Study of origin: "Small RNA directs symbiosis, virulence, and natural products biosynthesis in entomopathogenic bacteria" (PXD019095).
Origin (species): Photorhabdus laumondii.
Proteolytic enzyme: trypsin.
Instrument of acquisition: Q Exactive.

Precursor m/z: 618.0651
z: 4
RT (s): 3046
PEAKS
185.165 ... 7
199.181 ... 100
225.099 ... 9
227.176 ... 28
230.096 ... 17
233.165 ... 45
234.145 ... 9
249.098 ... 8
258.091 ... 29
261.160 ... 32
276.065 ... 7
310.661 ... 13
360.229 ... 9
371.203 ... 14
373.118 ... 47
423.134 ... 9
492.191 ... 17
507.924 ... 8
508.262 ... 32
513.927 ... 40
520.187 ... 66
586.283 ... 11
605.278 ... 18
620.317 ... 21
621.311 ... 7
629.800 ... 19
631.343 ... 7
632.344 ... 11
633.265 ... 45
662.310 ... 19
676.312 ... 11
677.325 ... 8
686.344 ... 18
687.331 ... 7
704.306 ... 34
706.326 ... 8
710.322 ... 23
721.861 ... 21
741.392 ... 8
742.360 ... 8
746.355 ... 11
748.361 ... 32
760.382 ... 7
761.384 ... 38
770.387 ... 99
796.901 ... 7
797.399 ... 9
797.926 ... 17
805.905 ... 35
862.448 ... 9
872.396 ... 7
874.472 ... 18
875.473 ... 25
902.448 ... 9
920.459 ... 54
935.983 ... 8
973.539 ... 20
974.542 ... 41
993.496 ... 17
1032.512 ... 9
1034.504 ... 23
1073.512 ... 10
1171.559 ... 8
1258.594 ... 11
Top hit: LIPC(cam)DFIAPAISHNPLSDHHSK 0.99
Modified residues: carbamidomethylation on C4
Formula: C110H169N31O32S
Error: +1.7 ppm
Bonds covered: 17 of 21
Source protein: Glucose-6-phosphate isomerase (pgi, Q7MZB4)
Observed mass: 2468.231 Da
Fragment matches:
| m/z | ion |
|---|---|
| 199.181 | a2 |
| 225.099 | internal SH |
| 227.176 | b2 |
| 230.096 | internal PC(cam)-28 |
| 233.165 | internal FI-28 |
| 234.145 | y2 |
| 258.091 | internal PC(cam) |
| 261.160 | internal FI |
| 276.065 | internal C(cam)D |
| 371.203 | y3 |
| 373.118 | internal PC(cam)D |
| 423.134 | internal C(cam)DF |
| 508.262 | y4 |
| 513.927 | y14^3 |
| 520.187 | internal PC(cam)DF |
| 586.283 | y10^2 |
| 605.278 | y5-18 |
| 620.317 | internal PAISHN |
| 621.311 | internal PAISHN isotope |
| 629.800 | y11^2 |
| 633.265 | internal PC(cam)DFI |
| 686.344 | y12^2 |
| 687.331 | internal PLSDHH |
| 704.306 | internal PC(cam)DFIA |
| 710.322 | y6 |
| 721.861 | y13^2 |
| 746.355 | b6 |
| 748.361 | y20^3 |
| 761.384 | y14-18^2 |
| 770.387 | y14^2 |
| 796.901 | y15-18^2 |
| 797.399 | y15-17^2 |
| 805.905 | y15^2 |
| 862.448 | y16^2 |
| 902.448 | y8-18 |
| 920.459 | y8 |
| 935.983 | y17^2 |
| 993.496 | y18^2 |
| 1034.504 | y9 |
| 1073.512 | y19^2 |
| 1171.559 | y10 |
| 1258.594 | y11 |